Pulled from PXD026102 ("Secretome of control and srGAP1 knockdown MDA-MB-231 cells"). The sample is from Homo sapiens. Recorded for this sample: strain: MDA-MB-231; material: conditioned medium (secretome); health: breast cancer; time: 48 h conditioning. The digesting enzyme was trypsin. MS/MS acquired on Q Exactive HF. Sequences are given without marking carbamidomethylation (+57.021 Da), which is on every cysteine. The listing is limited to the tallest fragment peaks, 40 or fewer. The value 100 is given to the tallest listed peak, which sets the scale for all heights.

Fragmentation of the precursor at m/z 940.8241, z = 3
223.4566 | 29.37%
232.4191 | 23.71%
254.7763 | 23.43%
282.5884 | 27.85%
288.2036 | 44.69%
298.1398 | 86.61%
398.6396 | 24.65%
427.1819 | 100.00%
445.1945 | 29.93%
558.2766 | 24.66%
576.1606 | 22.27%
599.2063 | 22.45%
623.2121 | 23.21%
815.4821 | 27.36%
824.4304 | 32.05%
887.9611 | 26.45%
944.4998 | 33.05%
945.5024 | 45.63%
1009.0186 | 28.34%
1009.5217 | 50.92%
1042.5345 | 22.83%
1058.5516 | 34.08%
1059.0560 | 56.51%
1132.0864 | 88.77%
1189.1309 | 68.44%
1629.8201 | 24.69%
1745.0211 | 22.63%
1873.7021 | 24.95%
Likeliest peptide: [Acetyl]-SVSEIFVELQGFLAAEQDIREEIR
Probability: 0.90
Calculated mass: 2819.4341 Da
Error: +5.8 ppm
Bonds covered: 8 of 23
Source protein: Translin (TSN, Q15631)
Residues: 2-25
Neutral mass: 2819.450 Da
Residues whose order the peaks leave open: S1-E4, F6-V7, Q10-E16, Q17-D18, I19-E22, I23-R24
Assignments: 427.1819 is b4-H2O, 1132.0864 is y19 2+, 298.1398 is b3-H2O, 1009.5217 is y17 2+ isotope, 288.2036 is y2, 1058.5516 is y8, 944.4998 is y16 2+, 445.1945 is b4, 1009.0186 is y17 2+, 815.4821 is y6, 887.9611 is y15 2+, 1629.8201 is y14-NH3, 558.2766 is b5